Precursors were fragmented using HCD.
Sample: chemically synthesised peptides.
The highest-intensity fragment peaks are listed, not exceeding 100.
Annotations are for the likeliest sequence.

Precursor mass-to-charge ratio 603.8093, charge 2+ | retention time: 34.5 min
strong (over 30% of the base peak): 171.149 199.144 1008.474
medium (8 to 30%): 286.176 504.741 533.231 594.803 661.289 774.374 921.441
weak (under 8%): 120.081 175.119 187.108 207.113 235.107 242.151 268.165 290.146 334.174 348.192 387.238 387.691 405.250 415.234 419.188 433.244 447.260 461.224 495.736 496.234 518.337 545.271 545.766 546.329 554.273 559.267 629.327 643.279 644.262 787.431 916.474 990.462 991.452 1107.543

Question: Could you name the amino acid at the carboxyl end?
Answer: Arginine (R).

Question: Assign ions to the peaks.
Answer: y(1) +R = 175.119, y(2) +D = 290.146, y(3) +E = 419.188, y(4) +N = 533.231, y(5) +Q = 661.289, y(6) +L = 774.374, y(6)(2+) = 387.691, y(7) +F = 921.441, y(7)(2+) = 461.224, y(8) +S = 1008.474, y(8)(2+) = 504.741, y(9) +V = 1107.543, y(9)(2+) = 554.273, b(2) +VV = 199.144, b(3) +S = 286.176, b(4) +F = 433.244, b(5) +L = 546.329, y(5)-H2O = 643.279, y(5)-NH3 = 644.262, y(8)-H2O = 990.462, y(8)-NH3 = 991.452, y(8)-H2O(2+) = 495.736, y(9)-H2O(2+) = 545.271, y(9)-NH3(2+) = 545.766, b(3)-H2O = 268.165, b(4)-H2O = 415.234, a(2) = 171.149, a(4) = 405.250, a(5) = 518.337, parent-H2O(2+) = 594.803, internal VS = 187.108, internal SF-CO = 207.113, internal SF = 235.107, internal LQ = 242.151, internal VSF = 334.174, internal SFL = 348.192, internal VSFL = 447.260, imm F = 120.081, y(8)-H2O(2+)+i = 496.234

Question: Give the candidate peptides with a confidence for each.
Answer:
  VVSFLQNEDR | 99%

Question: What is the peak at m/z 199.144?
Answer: For m/z 199.144, the assignment is b(2): the first 2 residues (VV), charge 1+.

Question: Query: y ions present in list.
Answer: y1, y2, y3, y4, y5, y6, y7, y8 and y9.

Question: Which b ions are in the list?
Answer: b2, b3, b4 and b5.

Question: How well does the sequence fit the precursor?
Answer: The computed m/z is 603.8093; the error is therefore 0.0 ppm.